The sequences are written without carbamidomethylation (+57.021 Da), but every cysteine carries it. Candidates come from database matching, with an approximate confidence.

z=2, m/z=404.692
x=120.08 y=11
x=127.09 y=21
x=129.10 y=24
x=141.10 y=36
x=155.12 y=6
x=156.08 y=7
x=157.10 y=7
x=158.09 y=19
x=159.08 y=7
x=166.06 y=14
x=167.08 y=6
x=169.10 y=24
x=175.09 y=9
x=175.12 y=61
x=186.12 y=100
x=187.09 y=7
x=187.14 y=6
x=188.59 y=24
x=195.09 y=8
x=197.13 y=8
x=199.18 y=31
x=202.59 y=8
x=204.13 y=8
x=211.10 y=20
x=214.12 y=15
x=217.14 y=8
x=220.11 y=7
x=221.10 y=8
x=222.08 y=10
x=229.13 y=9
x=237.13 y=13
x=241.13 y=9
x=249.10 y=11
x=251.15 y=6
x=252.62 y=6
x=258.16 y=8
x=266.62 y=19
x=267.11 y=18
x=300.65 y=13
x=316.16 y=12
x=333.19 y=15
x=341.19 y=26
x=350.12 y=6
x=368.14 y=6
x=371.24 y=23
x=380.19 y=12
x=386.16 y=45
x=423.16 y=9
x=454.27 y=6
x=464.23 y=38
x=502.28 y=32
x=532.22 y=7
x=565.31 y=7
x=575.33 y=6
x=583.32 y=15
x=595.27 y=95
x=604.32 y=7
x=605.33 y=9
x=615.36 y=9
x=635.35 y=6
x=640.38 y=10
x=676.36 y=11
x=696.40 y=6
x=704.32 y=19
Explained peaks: 175.12 y1 +R | 333.19 y3 +SA | 464.23 y4 +M | 595.27 y5 +M | 214.12 b2 +NV | 158.09 y1-NH3 | 229.13 y2-NH3 | 316.16 y3-NH3 | 186.12 a2 | 350.12 MMS internal
Proposed peptide: NVMMSAR, probability 0.99
PTMs: none
Intensity explained: 35%
Bonds covered: 4 of 6
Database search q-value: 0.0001
Protein match: Protein SDA1 homolog (Sdad1, Q80UZ2)
Position in protein: 427-433
Organism: Mus musculus
Stretches of unproven order: N1-V2, S5-A6

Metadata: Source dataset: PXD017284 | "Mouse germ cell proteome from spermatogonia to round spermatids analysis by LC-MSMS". Sample organism: Mus musculus. Recorded for this sample: material: male germ cells; fraction: fraction 3. Proteins were proteolysed with trypsin. Run on Q Exactive HF, fragmented with HCD.